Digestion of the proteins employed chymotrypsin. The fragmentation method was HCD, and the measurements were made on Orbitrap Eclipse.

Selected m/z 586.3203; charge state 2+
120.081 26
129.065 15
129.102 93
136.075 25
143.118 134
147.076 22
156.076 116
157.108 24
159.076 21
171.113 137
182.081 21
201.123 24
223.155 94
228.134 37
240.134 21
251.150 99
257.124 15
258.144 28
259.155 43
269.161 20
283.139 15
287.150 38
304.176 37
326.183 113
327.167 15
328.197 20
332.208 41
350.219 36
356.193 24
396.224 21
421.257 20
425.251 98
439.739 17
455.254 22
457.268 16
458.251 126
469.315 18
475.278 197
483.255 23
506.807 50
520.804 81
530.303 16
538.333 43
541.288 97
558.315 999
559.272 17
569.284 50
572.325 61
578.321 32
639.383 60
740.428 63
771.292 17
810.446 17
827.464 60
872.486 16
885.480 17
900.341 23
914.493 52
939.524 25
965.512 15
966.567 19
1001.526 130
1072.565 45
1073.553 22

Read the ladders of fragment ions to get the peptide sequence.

From precursor m/z 586.3203 and charge 2+, the neutral mass comes to 1170.626 Da.

Reading from the C-terminal end, the y series starts at water plus a proton (19.018):
y1 156.076: +137.058 = H
y2 269.161: +113.085 = L/I
y3 326.183: +57.022 = G
y4 425.251: +99.068 = V
y5 538.333: +113.082 = L/I
y6 639.383: +101.050 = T
y7 740.428: +101.045 = T
y8 827.464: +87.036 = S
y9 914.493: +87.029 = S
y10 1001.526: +87.033 = S
y11 1072.565: +71.039 = A
How far from the last y ion to MH+? 99.07 = V

b series, read from the N-terminus, beginning at a proton (1.007):
b2 171.113: +170.106 = a gap that fits A + V, or G + L/I (order open)
b3 258.144: +87.031 = S

The matching sequence is VASSSTTIVGLH, which has a calculated mass of 1170.624 Da. Note that the steps do not separate L from I.

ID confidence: firm, 99%
Explained peaks: 143.118: a2; 156.076: y1; 171.113: b2; 240.134: b3-H2O; 251.150: y2-H2O; 258.144: b3; 269.161: y2; 326.183: y3; 327.167: b4-H2O; 425.251: y4; 538.333: y5; 639.383: y6; 740.428: y7; 827.464: y8; 914.493: y9; 1001.526: y10; 1072.565: y11